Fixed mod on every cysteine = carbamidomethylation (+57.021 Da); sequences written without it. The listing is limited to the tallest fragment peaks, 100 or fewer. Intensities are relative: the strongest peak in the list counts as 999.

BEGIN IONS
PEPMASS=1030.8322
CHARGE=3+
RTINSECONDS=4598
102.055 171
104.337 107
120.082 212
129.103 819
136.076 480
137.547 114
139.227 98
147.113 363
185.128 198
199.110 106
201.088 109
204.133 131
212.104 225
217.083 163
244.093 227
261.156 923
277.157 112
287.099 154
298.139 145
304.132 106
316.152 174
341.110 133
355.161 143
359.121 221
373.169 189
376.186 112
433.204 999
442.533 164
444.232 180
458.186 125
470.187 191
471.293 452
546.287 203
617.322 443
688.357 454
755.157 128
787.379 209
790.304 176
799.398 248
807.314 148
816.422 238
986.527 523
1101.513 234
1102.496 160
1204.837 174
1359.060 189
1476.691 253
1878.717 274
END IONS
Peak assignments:
| m/z | ion |
|---|---|
| 147.113 | y1 +K |
| 204.133 | y2 +G |
| 261.156 | y3 +G |
| 376.186 | y4 +D |
| 433.204 | y5 +G |
| 546.287 | y6 +L |
| 617.322 | y7 +A |
| 688.357 | y8 +A |
| 816.422 | y9 +Q |
| 986.527 | y11 +GI |
| 244.093 | b3 +GGE |
| 359.121 | b4 +D |
| 458.186 | b5 +V |
| 807.314 | b8 +ADY |
| 129.103 | y1-H2O |
| 799.398 | y9-NH3 |
| 341.110 | b4-H2O |
| 185.128 | int AL |
| 212.104 | int GPG |
| 287.099 | int DGN |
| 102.055 | immonium E |
| 136.076 | immonium Y |
Suggested sequence: GGEDVADYKIEVIDGNAGPGM[Oxidation]GIQAALGDGGK
How sure: probable, 90%
Modified residues: oxidation on M21 | Formula: C130H208N36O49S | Calculated monoisotopic mass: 3089.4612 Da | Error: +4.4 ppm | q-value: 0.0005 | Measured neutral mass: 3089.475 Da | Order not shown by the fragments: G1-E3, A6-Y8, K9-M21, G22-I23

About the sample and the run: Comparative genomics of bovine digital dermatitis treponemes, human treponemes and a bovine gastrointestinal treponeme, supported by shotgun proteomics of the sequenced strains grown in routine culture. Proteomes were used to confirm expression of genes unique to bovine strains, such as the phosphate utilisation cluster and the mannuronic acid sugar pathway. Proteolytic enzyme: trypsin. What were the spectra measured on? Q Exactive.